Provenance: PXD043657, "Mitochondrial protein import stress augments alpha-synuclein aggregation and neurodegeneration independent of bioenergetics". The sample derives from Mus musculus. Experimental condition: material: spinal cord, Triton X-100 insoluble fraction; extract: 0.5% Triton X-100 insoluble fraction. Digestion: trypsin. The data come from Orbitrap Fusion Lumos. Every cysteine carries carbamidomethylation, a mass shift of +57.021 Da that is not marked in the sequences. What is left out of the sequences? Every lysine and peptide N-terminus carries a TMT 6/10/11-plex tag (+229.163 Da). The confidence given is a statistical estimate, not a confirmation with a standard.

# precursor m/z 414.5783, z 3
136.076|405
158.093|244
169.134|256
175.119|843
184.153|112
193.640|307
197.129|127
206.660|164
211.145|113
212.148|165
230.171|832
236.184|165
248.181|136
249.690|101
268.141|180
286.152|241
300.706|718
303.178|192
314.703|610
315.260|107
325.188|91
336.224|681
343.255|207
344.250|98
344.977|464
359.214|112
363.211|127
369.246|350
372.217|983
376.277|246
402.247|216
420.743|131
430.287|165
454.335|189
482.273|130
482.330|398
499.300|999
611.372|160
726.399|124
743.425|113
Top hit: RLEDPVQR, almost certain, 99%
Calculated monoisotopic mass: 1240.7091 Da
Mass error: +3.2 ppm
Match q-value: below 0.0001
Measured neutral mass: 1240.713 Da
Order not fixed by the main ion series: L2-E3
Fragment ions: 175.119 [y1], 303.178 [y2], 402.247 [y3], 499.300 [y4], 193.640 [b1^2+], 314.703 [b3^2+], 743.425 [b4], 372.217 [b4^2+], 420.743 [b5^2+], 158.093 [y1-NH3], 286.152 [y2-NH3], 482.273 [y4-NH3], 482.330 [b2-NH3], 611.372 [b3-NH3], 726.399 [b4-NH3], 363.211 [b4-H2O^2+], 169.134 [internal PV-CO], 197.129 [internal PV], 325.188 [internal PVQ], 230.171 [cleaved tag]